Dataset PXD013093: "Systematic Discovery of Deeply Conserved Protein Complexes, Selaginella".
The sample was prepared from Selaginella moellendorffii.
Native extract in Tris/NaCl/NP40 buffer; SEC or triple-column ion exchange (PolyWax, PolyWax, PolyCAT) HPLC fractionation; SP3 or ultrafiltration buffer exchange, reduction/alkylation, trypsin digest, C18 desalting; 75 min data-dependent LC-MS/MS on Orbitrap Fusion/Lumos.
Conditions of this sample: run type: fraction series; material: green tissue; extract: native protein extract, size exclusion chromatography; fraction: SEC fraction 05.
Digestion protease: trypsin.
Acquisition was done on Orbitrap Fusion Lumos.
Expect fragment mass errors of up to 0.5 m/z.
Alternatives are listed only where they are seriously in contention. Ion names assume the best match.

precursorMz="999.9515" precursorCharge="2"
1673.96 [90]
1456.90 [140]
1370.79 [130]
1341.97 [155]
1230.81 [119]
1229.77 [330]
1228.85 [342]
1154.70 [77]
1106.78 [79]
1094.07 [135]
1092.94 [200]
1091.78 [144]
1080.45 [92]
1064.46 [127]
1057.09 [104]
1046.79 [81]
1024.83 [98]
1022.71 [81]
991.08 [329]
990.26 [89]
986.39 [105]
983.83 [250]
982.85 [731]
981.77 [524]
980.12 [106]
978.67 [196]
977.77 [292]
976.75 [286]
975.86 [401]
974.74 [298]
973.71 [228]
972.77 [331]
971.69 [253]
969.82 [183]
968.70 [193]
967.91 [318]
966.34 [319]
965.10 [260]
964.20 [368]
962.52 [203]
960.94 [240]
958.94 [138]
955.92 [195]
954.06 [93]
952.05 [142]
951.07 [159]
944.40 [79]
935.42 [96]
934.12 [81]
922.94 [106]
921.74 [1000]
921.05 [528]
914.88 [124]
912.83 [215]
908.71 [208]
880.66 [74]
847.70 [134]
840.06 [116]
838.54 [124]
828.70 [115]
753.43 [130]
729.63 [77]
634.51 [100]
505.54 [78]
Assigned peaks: y4 505.54, y5 634.51, y9 1091.78, y10 1228.85, y11 1341.97, y12 1456.90, y16²⁺ 921.05, b9 908.71, b8-H2O 753.43, a9 880.66, parent-H2O²⁺ 991.08, y10+i 1229.77
Candidate: ASPASEDIHDNVEEEQTK (60%) or ASPASEDIHENVEEEQSK (35%)
The evidence is split between these peptides.